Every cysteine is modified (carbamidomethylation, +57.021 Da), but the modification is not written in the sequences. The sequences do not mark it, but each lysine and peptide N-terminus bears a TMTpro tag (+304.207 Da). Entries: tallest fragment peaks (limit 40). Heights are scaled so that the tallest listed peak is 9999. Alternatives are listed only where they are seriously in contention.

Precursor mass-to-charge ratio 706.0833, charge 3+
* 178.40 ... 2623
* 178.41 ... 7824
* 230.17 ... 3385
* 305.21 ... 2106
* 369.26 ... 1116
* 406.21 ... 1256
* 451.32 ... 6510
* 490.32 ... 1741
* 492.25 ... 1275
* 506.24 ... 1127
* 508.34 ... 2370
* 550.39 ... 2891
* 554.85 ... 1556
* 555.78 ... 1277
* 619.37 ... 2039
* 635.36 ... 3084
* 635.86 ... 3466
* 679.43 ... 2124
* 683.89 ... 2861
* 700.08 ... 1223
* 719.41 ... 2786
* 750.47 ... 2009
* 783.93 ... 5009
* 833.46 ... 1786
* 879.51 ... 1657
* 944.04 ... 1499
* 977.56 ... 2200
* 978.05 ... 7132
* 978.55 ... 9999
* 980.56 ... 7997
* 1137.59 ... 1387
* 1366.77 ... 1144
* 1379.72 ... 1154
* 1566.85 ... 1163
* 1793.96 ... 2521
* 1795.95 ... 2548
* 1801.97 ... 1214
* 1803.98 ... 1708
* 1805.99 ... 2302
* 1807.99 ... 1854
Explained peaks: 451.32 y1, 550.39 y2, 679.43 y3, 750.47 y4, 879.51 y5, 1137.59 y7, 1379.72 y9, 369.26 b1(2+), 490.32 b3(2+), 554.85 b4(2+), 619.37 b5(2+), 1366.77 b6, 683.89 b6(2+), 719.41 b7(2+), 1566.85 b8, 783.93 b8(2+), 833.46 b9(2+), 700.08 precursor-18(3+), 305.21 cleaved tag
Proposed peptide: KLEEEEAEVK
Certainty: 99%
Also possible: none found
Modified residues: only the fixed ones
Molecular formula: C75[13C]21H161N15[15N]6O30
Theoretical neutral mass: 2115.2245 Da
Mass error: +1.7 ppm
Bonds covered: 8 of 9
Observed mass: 2115.228 Da

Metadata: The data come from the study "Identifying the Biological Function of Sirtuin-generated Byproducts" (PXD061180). Organism of origin: Homo sapiens. Sample details: strain: HCT116; material: cell lysate; extract: soluble fraction after 48-58 °C heat gradient; multiplexed treatments: water control, O-acetyl-ADP-ribose, ADP-ribose, nicotinamide, NAD, AMP (1 mM each). For digestion, trypsin was used. MS2 spectra: HCD, acquired on Orbitrap Fusion Lumos.